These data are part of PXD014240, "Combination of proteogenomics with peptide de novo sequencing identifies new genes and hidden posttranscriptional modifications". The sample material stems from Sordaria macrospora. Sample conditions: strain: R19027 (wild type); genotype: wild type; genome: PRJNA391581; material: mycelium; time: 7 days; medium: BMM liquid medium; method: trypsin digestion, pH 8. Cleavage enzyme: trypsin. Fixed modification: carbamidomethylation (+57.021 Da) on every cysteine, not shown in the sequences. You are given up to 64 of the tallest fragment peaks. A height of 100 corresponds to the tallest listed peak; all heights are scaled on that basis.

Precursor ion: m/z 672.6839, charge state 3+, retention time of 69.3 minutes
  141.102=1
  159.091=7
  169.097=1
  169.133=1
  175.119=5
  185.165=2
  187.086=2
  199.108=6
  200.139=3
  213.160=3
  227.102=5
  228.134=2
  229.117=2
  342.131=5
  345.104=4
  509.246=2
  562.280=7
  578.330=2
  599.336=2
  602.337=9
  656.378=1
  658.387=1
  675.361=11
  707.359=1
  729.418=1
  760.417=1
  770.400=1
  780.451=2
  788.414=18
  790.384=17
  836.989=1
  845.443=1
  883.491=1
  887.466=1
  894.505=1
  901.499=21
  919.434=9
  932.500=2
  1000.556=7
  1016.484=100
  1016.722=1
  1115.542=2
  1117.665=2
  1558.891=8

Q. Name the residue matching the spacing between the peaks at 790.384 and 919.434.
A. The distance between the peaks is 129.050, which fits the residue mass of glutamate (E), 129.043.

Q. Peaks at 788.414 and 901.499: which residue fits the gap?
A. Difference 113.085, in line with leucine or isoleucine (L/I) (residue mass 113.084).

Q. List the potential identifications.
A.
#1 KMGATIWLVPEDICQVR (firm, 99%)

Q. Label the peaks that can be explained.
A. imm. W at 159.09, y1 at 175.12, int. LV-CO at 185.17, int. PE-CO at 199.11, int. QV-CO at 200.14, int. LV at 213.16, int. PE at 227.10, int. QV at 228.13, int. DI at 229.12, int. PED at 342.13, y4 at 562.28, b6 at 602.34, y5 at 675.36, a7 at 760.42, b7-H2O at 770.40, b7 at 788.41, y6 at 790.38, b8-H2O at 883.49, b8 at 901.50, y7 at 919.43, b9 at 1000.56, y8 at 1016.48, y9 at 1115.54